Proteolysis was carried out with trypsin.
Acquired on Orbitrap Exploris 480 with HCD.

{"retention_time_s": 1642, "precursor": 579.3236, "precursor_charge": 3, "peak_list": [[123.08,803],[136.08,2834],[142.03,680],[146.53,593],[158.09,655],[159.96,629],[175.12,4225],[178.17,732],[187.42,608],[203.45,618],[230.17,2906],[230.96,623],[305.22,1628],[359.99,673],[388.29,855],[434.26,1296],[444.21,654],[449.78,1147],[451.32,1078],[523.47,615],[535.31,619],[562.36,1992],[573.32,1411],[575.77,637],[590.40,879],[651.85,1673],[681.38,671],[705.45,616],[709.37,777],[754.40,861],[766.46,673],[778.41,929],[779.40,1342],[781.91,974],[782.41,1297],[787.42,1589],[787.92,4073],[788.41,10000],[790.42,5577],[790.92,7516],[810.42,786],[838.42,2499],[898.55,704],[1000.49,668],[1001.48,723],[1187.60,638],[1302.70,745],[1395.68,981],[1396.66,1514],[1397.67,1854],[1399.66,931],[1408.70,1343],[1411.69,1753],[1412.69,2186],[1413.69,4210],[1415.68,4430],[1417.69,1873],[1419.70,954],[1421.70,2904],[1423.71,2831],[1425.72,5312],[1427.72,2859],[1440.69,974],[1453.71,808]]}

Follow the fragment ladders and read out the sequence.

The neutral mass of the precursor (m/z 579.3236, 3+) is 1734.949 Da.

Here is the y series, read from the C-terminus and starting from water plus a proton (19.018):
y1 175.12: +156.10 = R
y(n) 898.55: +723.43 = a gap that this step does not resolve
y(n) 1302.70: +404.15 = a gap that this step does not resolve
Difference between MH+ and the last y ion: 433.26 = E with the terminal +304.21

b ladder as read from the N-terminus, with a proton (1.007) as the base:
b1 434.26: +433.25 = E with the terminal +304.21
b2 535.31: +101.05 = T
b4 709.37: +174.06 = tentatively A + C, or S + S, order unknown
b5 838.42: +129.05 = E
b6 1001.48: +163.06 = Y
Delta mass, final b ion to full peptide (MH+ minus water): 716.47 = a gap that this step does not resolve

Across the two ladders, b 1001.48 to the complement of y 175.12: 560.36 = tentatively K(+304.21) + Q, order unknown

What the steps support is [+304.2071]-ET[174.06 Da]EY[560.36 Da]R; they leave the rest open.

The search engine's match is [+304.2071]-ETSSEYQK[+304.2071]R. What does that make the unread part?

SS weighs 174.064, for the gap of 174.06.
QK[+304.2071] weighs 560.361, for the gap of 560.36.
The whole peptide comes to 1734.940 Da, against 1734.949 measured.

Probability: 0.99
Annotated peaks: {"175.12": "y1 +R", "898.55": "y4 +YQK[+304.2071]", "449.78": "y4 2+", "1302.70": "y8", "651.85": "y8 2+", "434.26": "b1 +[+304.2071]-E", "535.31": "b2 +T", "709.37": "b4 +SS", "838.42": "b5 +E", "1001.48": "b6 +Y", "158.09": "y1-NH3", "590.40": "y2-NH3", "681.38": "a4", "810.42": "a5", "573.32": "parent-H2O 3+", "136.08": "imm Y", "305.22": "whole tag"}